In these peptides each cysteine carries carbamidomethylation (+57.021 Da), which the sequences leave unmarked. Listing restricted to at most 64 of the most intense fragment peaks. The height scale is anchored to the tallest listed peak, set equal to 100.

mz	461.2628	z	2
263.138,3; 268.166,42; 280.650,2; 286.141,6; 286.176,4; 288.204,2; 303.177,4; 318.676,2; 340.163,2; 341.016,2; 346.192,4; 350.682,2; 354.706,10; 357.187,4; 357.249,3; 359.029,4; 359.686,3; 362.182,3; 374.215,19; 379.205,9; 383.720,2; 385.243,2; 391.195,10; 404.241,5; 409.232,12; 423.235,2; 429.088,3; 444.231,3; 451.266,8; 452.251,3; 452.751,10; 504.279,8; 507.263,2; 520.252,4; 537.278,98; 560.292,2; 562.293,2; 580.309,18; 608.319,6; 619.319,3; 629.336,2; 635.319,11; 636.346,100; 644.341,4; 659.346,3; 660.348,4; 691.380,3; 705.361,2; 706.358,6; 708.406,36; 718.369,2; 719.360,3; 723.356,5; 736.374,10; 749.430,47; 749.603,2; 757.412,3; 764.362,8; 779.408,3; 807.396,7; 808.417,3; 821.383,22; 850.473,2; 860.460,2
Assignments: {"303.177": "y2 +QR", "374.215": "y3 +A", "537.278": "y4 +Y", "636.346": "y5 +V", "318.676": "y5(2+)", "749.430": "y6 +I", "850.473": "y7 +T", "286.176": "b3 +ATI", "385.243": "b4 +V", "357.187": "y3-NH3", "520.252": "y4-NH3", "619.319": "y5-NH3", "268.166": "b3-H2O", "357.249": "a4", "452.751": "prec-NH3(2+)", "263.138": "int. VY"}
Hits:
  ATIVYAQR (confident)
Modifications: none; Elemental formula: C41H68N12O12; Precursor mass error: +3.3 ppm; Intensity explained: 56%; Backbone bonds with an ion: 6 of 7; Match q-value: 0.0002; Source protein: Radical SAM domain protein (MXAN_5510, Q1D120)
Another precursor seems to contribute: VGEMISER/2 at m/z 460.73, with b3 286.141, y3 391.195, y4 504.279, y5 635.319, y6 764.362, y7 821.383

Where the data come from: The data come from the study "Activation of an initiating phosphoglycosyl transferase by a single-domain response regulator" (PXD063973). Biological source: Myxococcus xanthus DK 1622. Sample details: strain: DK1622 background; material: cells. Protein cleavage by trypsin. Spectra were acquired by HCD fragmentation; the instrument was Orbitrap Exploris 480.